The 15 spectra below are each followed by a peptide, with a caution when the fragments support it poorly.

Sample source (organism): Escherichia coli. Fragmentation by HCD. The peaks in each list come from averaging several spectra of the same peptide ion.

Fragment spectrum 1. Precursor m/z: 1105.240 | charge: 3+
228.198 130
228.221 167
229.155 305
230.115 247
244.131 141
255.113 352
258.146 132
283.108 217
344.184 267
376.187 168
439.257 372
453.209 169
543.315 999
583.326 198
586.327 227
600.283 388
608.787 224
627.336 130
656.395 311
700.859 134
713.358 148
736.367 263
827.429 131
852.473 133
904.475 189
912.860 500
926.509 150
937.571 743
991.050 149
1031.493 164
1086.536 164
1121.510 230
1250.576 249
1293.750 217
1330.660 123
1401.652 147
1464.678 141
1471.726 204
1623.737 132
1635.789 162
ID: NGDQREALFNAIAAYASN[Deamidated]IENLPALLPAVEK, probability 80%; alternatively NGDQREALFNAIAAYASNIEN[Deamidated]LPALLPAVEK, probability 10%; alternatively another sequence or form, probability 10%
Localization is not certain.
Fragment matches for the leading candidate: 258.146 -> y2-H2O | 543.315 -> y5 | 600.283 -> b11-NH3^2 | 608.787 -> b11^2 | 656.395 -> y6 | 700.859 -> b13^2 | 736.367 -> b14^2 | 937.571 -> y9 | 1031.493 -> b9 | 1293.750 -> y12 | 1471.726 -> b14

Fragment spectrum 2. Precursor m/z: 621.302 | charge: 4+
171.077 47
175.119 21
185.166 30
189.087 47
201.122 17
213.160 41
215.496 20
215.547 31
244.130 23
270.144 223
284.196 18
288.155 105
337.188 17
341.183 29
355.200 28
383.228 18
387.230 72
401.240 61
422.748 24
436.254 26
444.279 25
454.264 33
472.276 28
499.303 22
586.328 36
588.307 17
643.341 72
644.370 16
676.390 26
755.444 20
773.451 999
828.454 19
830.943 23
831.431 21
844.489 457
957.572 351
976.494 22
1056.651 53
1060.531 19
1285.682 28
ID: N[Deamidated]GGEATSGFFEVPKNETKENGIR, probability 90%
Fragment matches: 175.119 -> y1 | 588.307 -> y5 | 643.341 -> y11^2 | 830.943 -> y14^2 | 831.431 -> y14^2+i | 976.494 -> y17^2 | 1060.531 -> y9 | 1285.682 -> y11

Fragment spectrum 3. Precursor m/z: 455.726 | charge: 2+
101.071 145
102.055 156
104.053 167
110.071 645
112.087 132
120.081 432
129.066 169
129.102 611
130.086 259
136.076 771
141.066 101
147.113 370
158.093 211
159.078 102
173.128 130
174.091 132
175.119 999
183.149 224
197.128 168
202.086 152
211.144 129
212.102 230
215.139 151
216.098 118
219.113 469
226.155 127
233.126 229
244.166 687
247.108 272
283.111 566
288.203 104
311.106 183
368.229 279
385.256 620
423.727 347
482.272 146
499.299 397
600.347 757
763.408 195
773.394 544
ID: M[Oxidation]YTNPLR, probability 99%
Fragment matches: 104.053 -> imm M | 112.087 -> imm R-NH3 | 136.076 -> imm Y | 158.093 -> y1-NH3 | 175.119 -> y1 | 183.149 -> int. PL-CO | 211.144 -> int. PL | 212.102 -> int. NP | 216.098 -> int. TN | 247.108 -> b2-CH4SO | 283.111 -> a2 | 288.203 -> y2 | 311.106 -> b2 | 368.229 -> y3-NH3 | 385.256 -> y3 | 423.727 -> p-CH4SO^2 | 482.272 -> y4-NH3 | 499.299 -> y4 | 600.347 -> y5 | 763.408 -> y6

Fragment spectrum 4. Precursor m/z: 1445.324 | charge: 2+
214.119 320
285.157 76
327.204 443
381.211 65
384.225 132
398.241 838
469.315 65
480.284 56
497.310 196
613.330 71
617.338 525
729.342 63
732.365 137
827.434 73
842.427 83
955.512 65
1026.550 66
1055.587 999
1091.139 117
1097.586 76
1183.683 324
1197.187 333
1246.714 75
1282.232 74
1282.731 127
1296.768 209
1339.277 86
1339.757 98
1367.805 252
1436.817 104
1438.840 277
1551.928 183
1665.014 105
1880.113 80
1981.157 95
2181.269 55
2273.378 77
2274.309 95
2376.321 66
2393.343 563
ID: NVIAVPDSLTSQLLAALKPLIDQGGLSR, probability 99%
Fragment matches: 214.119 -> b2 | 327.204 -> b3 | 381.211 -> b4-NH3 | 398.241 -> b4 | 469.315 -> a5 | 480.284 -> b5-NH3 | 497.310 -> b5 | 617.338 -> y6 | 732.365 -> y7 | 827.434 -> y8-H2O | 1055.587 -> y10 | 1091.139 -> y21^2 | 1097.586 -> b11 | 1183.683 -> y11 | 1197.187 -> y23^2 | 1246.714 -> y24^2 | 1282.232 -> y25^2 | 1282.731 -> y25^2+i | 1296.768 -> y12 | 1367.805 -> y13 | 1436.817 -> p-NH3^2 | 1438.840 -> y14 | 1551.928 -> y15 | 1665.014 -> y16 | 1880.113 -> y18 | 1981.157 -> y19 | 2181.269 -> y21 | 2376.321 -> y23-NH3 | 2393.343 -> y23

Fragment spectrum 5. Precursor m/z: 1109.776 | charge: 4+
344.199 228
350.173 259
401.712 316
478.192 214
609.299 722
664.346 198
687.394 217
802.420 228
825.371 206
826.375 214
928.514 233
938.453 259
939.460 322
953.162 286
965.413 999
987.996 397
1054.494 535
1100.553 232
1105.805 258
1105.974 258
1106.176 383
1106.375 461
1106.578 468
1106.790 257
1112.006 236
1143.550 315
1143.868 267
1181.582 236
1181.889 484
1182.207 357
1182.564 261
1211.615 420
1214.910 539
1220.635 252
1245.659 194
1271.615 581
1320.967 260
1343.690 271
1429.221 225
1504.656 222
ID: NTDFFGLVDGLNFAVQYQGKNGNPSGEGFTSGVTN[Deamidated]N[Deamidated]GRDALR, probability 30%; alternatively NTDFFGLVDGLNFAVQYQGKNGN[Deamidated]PSGEGFTSGVTNN[Deamidated]GRDALR, probability 15%; alternatively NTDFFGLVDGLNFAVQYQGKN[Deamidated]GNPSGEGFTSGVTNN[Deamidated]GRDALR, probability 10%; alternatively another sequence or form, probability 45%
Localization is not certain.
Fragment matches for the leading candidate: 344.199 -> y6^2 | 401.712 -> y7^2 | 478.192 -> b4 | 687.394 -> y6 | 802.420 -> y7 | 1054.494 -> y21^2 | 1100.553 -> y10-NH3 | 1181.582 -> y34^3

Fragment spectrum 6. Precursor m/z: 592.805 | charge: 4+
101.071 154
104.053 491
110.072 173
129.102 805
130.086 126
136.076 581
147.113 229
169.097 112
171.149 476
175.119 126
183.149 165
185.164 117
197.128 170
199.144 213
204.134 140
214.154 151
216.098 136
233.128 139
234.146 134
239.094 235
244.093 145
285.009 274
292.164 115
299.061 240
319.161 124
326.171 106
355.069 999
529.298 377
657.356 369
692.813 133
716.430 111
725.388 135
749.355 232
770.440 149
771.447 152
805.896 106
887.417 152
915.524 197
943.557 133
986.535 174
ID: MPYKGDNIN[Deamidated]GAYKAQGVQLTAK, probability 60%; alternatively another sequence or form, probability 40%
Fragment matches: 101.071 -> imm Q | 104.053 -> imm M | 129.102 -> y1-H2O | 130.086 -> y1-NH3 | 136.076 -> imm Y | 147.113 -> y1 | 244.093 -> int. N[Deamidated]GA | 716.430 -> y7 | 725.388 -> y14^2 | 915.524 -> y9

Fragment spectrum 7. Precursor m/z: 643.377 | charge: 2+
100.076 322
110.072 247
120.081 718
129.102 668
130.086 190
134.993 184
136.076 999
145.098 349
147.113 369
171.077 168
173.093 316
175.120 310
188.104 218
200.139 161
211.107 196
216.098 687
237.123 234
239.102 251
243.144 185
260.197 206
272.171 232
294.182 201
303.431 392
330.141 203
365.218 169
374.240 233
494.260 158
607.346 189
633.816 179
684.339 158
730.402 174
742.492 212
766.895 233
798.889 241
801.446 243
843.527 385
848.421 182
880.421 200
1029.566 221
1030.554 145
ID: NTNITGVIVNKL, probability 99%
Fragment matches: 188.104 -> a2 | 216.098 -> b2 | 260.197 -> y2 | 330.141 -> b3 | 374.240 -> y3 | 843.527 -> y8

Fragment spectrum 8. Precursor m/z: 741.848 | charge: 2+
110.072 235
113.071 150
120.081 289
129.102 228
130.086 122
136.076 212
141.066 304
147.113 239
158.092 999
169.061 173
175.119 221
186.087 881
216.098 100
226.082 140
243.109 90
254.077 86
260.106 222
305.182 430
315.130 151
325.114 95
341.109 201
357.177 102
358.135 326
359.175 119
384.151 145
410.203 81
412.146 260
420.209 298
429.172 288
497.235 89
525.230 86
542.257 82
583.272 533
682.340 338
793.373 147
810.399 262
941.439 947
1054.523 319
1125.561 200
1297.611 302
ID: NAGDAIMQVYDGTK, probability 99%
Fragment matches: 129.102 -> y1-H2O | 130.086 -> y1-NH3 | 136.076 -> imm Y | 147.113 -> y1 | 158.092 -> a2 | 169.061 -> b2-NH3 | 186.087 -> b2 | 226.082 -> b3-NH3 | 243.109 -> b3 | 260.106 -> int. MQ | 305.182 -> y3 | 315.130 -> int. AGDA | 341.109 -> b4-NH3 | 357.177 -> int. GDAI | 358.135 -> b4 | 359.175 -> int. MQV | 412.146 -> b5-NH3 | 420.209 -> y4 | 429.172 -> b5 | 525.230 -> b6-NH3 | 542.257 -> b6 | 583.272 -> y5 | 682.340 -> y6 | 793.373 -> y7-NH3 | 810.399 -> y7 | 941.439 -> y8 | 1054.523 -> y9 | 1125.561 -> y10 | 1297.611 -> y12

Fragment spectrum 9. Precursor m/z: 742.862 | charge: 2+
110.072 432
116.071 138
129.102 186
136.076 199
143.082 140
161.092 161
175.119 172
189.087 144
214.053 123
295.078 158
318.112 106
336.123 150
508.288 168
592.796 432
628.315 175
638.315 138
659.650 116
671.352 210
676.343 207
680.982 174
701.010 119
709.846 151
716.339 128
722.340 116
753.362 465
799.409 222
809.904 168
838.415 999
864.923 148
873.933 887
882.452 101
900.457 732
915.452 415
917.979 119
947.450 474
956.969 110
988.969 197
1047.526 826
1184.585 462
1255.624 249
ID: NDKNYWLAFGEK, probability 60%; alternatively another sequence or form, probability 40%
Fragment matches: 129.102 -> y1-H2O | 136.076 -> imm Y | 628.315 -> y10^2 | 1255.624 -> y10

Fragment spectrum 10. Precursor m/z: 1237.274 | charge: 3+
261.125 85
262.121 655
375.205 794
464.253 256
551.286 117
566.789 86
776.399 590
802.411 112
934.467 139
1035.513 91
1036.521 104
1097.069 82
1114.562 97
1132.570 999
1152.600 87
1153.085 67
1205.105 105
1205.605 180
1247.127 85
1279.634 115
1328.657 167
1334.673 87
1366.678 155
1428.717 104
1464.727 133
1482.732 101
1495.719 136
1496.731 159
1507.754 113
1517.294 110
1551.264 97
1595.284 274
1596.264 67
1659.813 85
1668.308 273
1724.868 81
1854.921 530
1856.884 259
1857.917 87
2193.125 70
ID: NFIFSSSATVYGDQPKIPYVESFPTGTPQSPYGK, probability 99%
Fragment matches: 261.125 -> int. PY | 262.121 -> b2 | 375.205 -> b3 | 464.253 -> y4 | 551.286 -> y5 | 566.789 -> y11^2 | 776.399 -> y7 | 934.467 -> y9 | 1035.513 -> y10 | 1036.521 -> b10-H2O | 1097.069 -> y20^2 | 1114.562 -> y11-H2O | 1132.570 -> y11 | 1152.600 -> y21-NH3^2 | 1153.085 -> y21-NH3^2+i | 1247.127 -> y23^2 | 1279.634 -> y12 | 1328.657 -> y24^2 | 1366.678 -> y13 | 1428.717 -> y26^2 | 1495.719 -> y14 | 1496.731 -> y14+i | 1507.754 -> y28^2 | 1551.264 -> y29^2 | 1659.813 -> y31-NH3^2 | 1668.308 -> y31^2 | 1724.868 -> y32^2 | 1854.921 -> y17 | 2193.125 -> y20

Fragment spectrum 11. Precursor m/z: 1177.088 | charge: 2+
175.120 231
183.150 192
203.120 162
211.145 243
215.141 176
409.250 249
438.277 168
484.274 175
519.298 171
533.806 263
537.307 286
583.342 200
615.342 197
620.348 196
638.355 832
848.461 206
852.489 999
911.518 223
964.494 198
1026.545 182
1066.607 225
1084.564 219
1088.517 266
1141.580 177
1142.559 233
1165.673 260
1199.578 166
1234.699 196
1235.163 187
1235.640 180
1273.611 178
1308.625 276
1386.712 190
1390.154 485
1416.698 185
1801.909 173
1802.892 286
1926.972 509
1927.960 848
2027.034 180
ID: NNVVPAMEIMLDDFGFGLSKR, probability 90%
Fragment matches: 175.120 -> y1 | 911.518 -> y8 | 1026.545 -> y9 | 1141.580 -> y10 | 1926.972 -> y17 | 1927.960 -> y17+i

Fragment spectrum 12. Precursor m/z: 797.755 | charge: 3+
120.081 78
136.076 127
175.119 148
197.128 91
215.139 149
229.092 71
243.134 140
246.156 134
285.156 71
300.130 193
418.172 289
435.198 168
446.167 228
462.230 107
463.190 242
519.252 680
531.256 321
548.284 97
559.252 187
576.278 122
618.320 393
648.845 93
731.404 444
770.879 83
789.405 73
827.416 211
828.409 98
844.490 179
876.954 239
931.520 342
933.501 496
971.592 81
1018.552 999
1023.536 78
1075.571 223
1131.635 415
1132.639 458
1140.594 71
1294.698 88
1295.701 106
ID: NTIPTAAKAGGN[Deamidated]YLSSLLVGSEAR, probability 45%; alternatively N[Deamidated]TIPTAAKAGGNYLSSLLVGSEAR, probability 45%
Localization is not certain.
Fragment matches for the leading candidate: 136.076 -> imm Y | 175.119 -> y1 | 197.128 -> int. TI-H2O | 215.139 -> int. TI | 246.156 -> y2 | 462.230 -> y4 | 519.252 -> y5 | 618.320 -> y6 | 731.404 -> y7 | 844.490 -> y8 | 931.520 -> y9 | 1018.552 -> y10 | 1023.536 -> y21-NH3^2 | 1131.635 -> y11 | 1132.639 -> y11+i | 1294.698 -> y12 | 1295.701 -> y12+i

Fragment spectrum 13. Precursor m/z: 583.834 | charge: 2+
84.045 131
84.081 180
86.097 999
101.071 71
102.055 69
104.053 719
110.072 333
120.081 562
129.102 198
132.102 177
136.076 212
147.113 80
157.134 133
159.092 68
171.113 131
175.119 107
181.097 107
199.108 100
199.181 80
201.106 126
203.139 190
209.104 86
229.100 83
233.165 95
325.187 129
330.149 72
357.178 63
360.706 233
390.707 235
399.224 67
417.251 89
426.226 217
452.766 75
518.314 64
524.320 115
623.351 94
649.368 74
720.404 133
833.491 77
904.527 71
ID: MPTSLIHALAL, probability 99%
Fragment matches: 86.097 -> imm L/I | 104.053 -> imm M | 110.072 -> imm H | 132.102 -> y1 | 171.113 -> int. PT-CO | 181.097 -> int. PT-H2O | 199.108 -> int. PT | 201.106 -> a2 | 203.139 -> y2 | 209.104 -> int. HA | 229.100 -> b2 | 330.149 -> b3 | 390.707 -> b7^2 | 399.224 -> int. PTSL | 426.226 -> b8^2 | 518.314 -> y10^2 | 524.320 -> y5 | 649.368 -> int. PTSLIH

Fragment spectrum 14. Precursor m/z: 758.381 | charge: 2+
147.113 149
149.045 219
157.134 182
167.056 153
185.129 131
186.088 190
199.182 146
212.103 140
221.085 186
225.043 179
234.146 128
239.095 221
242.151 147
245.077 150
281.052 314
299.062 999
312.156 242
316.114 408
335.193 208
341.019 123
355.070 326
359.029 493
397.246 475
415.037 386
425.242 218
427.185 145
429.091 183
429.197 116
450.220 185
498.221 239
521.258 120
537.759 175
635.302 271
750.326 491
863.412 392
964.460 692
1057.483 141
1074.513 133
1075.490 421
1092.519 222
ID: NASGQNAEVWAAGLK, probability 60%; alternatively another sequence or form, probability 40%
Fragment matches: 147.113 -> y1 | 186.088 -> b2 | 521.258 -> y10-NH3^2 | 1057.483 -> b10

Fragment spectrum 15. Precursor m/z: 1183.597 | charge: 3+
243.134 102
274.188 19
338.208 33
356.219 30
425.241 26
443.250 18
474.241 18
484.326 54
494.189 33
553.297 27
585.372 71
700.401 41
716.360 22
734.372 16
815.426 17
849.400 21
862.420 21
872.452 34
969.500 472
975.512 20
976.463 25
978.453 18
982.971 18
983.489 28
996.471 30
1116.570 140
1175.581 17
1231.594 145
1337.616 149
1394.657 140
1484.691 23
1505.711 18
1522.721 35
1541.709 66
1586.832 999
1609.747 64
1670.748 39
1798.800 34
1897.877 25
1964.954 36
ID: MSVVVAENTEHHQLVC[Carbamidomethyl]KGALQEILNVC[Carbamidomethyl]SQVR, probability 60%; alternatively another sequence or form, probability 40%
Fragment matches: 274.188 -> y2 | 338.208 -> int. EIL-H2O | 356.219 -> int. EIL | 716.360 -> b7 | 862.420 -> y7 | 975.512 -> y8 | 1586.832 -> y14